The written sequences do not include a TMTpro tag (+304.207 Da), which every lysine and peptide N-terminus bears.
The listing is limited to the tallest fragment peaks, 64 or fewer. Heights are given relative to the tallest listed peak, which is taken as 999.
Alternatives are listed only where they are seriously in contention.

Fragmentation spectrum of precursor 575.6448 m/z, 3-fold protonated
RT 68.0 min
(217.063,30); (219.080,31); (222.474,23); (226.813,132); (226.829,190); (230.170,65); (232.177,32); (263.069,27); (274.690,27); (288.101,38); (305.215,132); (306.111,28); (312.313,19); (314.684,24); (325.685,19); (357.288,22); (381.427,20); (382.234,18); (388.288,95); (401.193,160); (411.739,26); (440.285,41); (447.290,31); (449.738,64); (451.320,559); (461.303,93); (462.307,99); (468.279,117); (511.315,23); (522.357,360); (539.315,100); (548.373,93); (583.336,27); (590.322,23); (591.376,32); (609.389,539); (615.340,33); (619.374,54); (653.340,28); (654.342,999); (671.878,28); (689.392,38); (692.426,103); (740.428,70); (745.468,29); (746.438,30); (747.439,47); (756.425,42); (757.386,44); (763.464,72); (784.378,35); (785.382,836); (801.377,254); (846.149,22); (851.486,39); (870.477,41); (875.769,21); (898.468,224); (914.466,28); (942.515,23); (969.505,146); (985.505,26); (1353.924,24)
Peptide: YADMLAM(ox)SAK
Probability correct: 0.98
Mods: oxidation on M7
Monoisotopic mass: 1723.9134 Da
Precursor error: -0.5 ppm
Ions assigned: {"219.08": "int. AM(ox)", "288.10": "int. AM(ox)S-H2O", "305.22": "whole tag", "306.11": "int. AM(ox)S", "440.29": "a1+", "451.32": "y1+", "468.28": "b1+", "511.32": "a2+", "522.36": "y2+", "539.32": "b2+", "591.38": "y3-H2O+", "609.39": "y3+", "654.34": "b3+", "692.43": "y4-CH4SO+", "756.43": "y4+", "757.39": "a4+", "763.46": "y5-CH4SO+", "785.38": "b4+", "870.48": "a5+", "898.47": "b5+", "969.51": "b6+"}

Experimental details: enzyme=trypsin. Tandem mass spectra were obtained on Orbitrap Fusion Lumos.